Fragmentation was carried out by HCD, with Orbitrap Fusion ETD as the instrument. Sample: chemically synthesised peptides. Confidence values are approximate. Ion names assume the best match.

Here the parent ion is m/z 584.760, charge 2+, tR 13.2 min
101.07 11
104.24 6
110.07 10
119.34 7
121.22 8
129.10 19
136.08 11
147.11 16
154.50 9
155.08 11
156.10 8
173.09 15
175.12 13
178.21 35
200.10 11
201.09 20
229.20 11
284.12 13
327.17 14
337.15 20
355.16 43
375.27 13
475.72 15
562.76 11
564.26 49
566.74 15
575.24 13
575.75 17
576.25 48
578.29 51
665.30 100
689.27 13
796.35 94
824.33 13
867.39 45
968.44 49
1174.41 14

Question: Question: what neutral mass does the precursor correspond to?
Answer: The calculation (m/z − 1.00728) × 2 returns 1167.505 Da.

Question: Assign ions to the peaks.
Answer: 175.12 [y1 +R] | 564.26 [y4 +TQC[Carbamidomethyl]] | 665.30 [y5 +T] | 796.35 [y6 +M] | 867.39 [y7 +A] | 968.44 [y8 +T] | 201.09 [b2 +EA] | 475.72 [y8-H2O(2+)] | 284.12 [b3-H2O] | 355.16 [b4-H2O] | 173.09 [a2] | 575.75 [prec-H2O(2+)] | 576.25 [prec-NH3(2+)] | 101.07 [Q immonium]

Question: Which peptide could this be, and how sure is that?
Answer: EATAMTTQC[Carbamidomethyl]R (prob. 0.99)